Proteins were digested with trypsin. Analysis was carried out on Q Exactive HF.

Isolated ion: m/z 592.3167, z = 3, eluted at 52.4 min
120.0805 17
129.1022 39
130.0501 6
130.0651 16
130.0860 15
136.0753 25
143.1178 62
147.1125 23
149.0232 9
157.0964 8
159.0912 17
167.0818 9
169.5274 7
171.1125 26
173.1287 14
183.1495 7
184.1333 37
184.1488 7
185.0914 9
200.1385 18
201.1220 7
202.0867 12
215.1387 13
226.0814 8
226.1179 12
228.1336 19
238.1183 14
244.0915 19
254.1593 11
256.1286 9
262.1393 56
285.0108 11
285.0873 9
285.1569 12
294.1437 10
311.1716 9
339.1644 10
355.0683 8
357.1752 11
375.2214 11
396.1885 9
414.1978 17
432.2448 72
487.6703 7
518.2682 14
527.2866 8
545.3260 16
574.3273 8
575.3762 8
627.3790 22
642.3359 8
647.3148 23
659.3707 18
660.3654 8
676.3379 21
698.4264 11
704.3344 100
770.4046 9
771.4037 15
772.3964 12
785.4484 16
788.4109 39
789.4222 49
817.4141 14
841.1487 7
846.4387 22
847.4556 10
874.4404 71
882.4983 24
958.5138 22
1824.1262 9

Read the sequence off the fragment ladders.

Given a precursor m/z of 592.3167 and a charge of 3+, the neutral mass equals 1773.928 Da.

y series, C-terminal end first, starting from the mass of water plus a proton (19.018):
y1 147.1125: +128.0947 = K
y2 262.1393: +115.0268 = D
y3 375.2214: +113.0821 = L/I
y4 432.2448: +57.0234 = G
y5 545.3260: +113.0812 = L/I
y6 659.3707: +114.0447 = N
y7 788.4109: +129.0402 = E
y9 958.5138: +170.1029 = a gap consistent with A + V, or G + L/I
From the last y ion to the intact peptide (MH+): 816.42 = an unassigned stretch

Starting from a proton (1.007), the b series reads from the N-terminus:
b2 254.1593: +253.1520 = a gap consistent with P + R
b4 518.2682: +264.1089 = a gap consistent with T + Y
b5 647.3148: +129.0466 = E
b6 704.3344: +57.0196 = G
b7 817.4141: +113.0797 = L/I
b8 874.4404: +57.0263 = G

Across the two ladders, b 874.4404 to the complement of y 788.4109: 113.09 = L/I

From these steps alone: (253.1520 Da)(264.1089 Da)EGLGLENLGLDK. L stands for leucine or isoleucine, which have the same mass.

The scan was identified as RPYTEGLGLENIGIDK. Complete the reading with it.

253.1520: RP, 253.154 by calculation
264.1089: YT, 264.111 by calculation
Peptide mass: 1773.926 Da (calculated).

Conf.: secure
Peak assignments: 704.3344 b6, 432.2448 y4, 874.4404 b8, 143.1178 int(GL-CO), 262.1393 y2, 789.4222 a7, 129.1022 y1-H2O, 788.4109 y7, 171.1125 int(GL), 136.0753 immonium Y, 647.3148 b5, 147.1125 y1, 846.4387 a8, 958.5138 y9, 676.3379 a6, 244.0915 int(EN), 228.1336 int(NI), 659.3707 y6, 200.1385 int(NI-CO), 414.1978 int(GLEN), 545.3260 y5, 130.0860 y1-NH3, 817.4141 b7, 518.2682 b4, 285.1569 int(NIG), 375.2214 y3, 357.1752 int(LEN), 254.1593 b2, 339.1644 int(LEN-H2O), 770.4046 y7-H2O, 642.3359 y6-NH3, 226.0814 int(EN-H2O)